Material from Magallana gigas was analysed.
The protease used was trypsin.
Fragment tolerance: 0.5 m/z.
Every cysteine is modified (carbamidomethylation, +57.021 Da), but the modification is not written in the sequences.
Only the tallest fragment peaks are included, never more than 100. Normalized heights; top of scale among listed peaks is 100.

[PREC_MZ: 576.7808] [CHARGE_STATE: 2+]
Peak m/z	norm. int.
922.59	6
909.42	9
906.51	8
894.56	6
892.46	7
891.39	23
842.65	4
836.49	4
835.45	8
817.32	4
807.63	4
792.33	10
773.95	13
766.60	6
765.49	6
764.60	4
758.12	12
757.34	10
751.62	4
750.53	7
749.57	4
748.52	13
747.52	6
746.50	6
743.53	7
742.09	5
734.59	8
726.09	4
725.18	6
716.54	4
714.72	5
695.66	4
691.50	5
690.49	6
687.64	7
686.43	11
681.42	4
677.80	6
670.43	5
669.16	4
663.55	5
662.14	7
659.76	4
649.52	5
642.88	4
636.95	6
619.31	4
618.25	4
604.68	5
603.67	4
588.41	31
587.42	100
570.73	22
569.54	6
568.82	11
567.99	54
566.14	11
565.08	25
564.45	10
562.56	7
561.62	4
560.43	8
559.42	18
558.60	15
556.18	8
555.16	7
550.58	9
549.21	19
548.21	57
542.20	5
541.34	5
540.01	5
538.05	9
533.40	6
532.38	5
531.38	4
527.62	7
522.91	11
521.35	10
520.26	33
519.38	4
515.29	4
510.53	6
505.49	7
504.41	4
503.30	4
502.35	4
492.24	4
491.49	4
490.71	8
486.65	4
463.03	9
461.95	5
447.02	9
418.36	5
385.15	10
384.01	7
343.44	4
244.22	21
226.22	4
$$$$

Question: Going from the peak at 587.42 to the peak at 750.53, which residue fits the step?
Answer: With a residue mass of 163.06, tyrosine (Y) matches the gap of 163.11.

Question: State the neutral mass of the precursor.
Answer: 1151.547 Da, from (m/z − 1.00728) × 2.

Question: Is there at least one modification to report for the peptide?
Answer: None to report.

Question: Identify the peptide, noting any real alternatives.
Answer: ETDGYPFVPK (prob. 99%)

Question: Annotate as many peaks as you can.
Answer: 244.22 = y(2)+ | 385.15 = b(4)-H2O+ | 548.21 = b(5)-H2O+ | 549.21 = b(5)-H2O+ iso1 | 567.99 = p-H2O++ | 587.42 = y(5)+ | 588.41 = y(5)+ iso1 | 750.53 = y(6)+ | 751.62 = y(6)+ iso1 | 792.33 = b(7)-H2O+ | 891.39 = b(8)-H2O+ | 892.46 = b(8)-H2O+ iso1 | 909.42 = b(8)+ | 922.59 = y(8)+

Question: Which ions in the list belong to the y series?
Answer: y2, y5, y6 and y8.

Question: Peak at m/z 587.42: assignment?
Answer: The peak at m/z 587.42 is assigned to y(5)+, which represents the last 5 residues (PFVPK), charge 1+.

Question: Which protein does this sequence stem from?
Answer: MH2 domain-containing protein (A0A8W8P4G1), residues 479 to 488; number of other genes with the same peptide: 4.